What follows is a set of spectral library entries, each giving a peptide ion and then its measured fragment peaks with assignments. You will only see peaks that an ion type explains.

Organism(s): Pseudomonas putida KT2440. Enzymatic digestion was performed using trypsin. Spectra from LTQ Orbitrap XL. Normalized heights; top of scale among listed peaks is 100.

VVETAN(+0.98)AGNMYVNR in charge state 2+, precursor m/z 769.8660
(171.149,100) <a2>
(175.119,12) <y1>
(199.144,80) <b2>
(229.116,3) <VE internal>
(289.162,8) <y2>
(328.186,14) <b3>
(388.231,4) <y3>
(551.295,9) <y4>
(853.394,63) <y7>
(924.432,34) <y8>
(1039.462,98) <y9>
(1110.497,52) <y10>
(1211.540,35) <y11>
(1340.583,35) <y12>
Estimated confidence: firm

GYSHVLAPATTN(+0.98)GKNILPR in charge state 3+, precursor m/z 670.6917
(272.172,10) <y2>
(399.253,35) <y7^2+>
(445.186,20) <b4>
(456.761,9) <y8^2+>
(544.254,22) <b5>
(612.383,38) <y5>
(641.857,90) <y12^2+>
(657.338,100) <b6>
(664.684,86) <prec-H2O^3+>
(677.372,9) <y13^2+>
(728.371,62) <b7>
(733.921,19) <y14^2+>
(797.499,9) <y7>
(912.518,55) <y8>
(1013.582,21) <y9>
Estimated confidence: good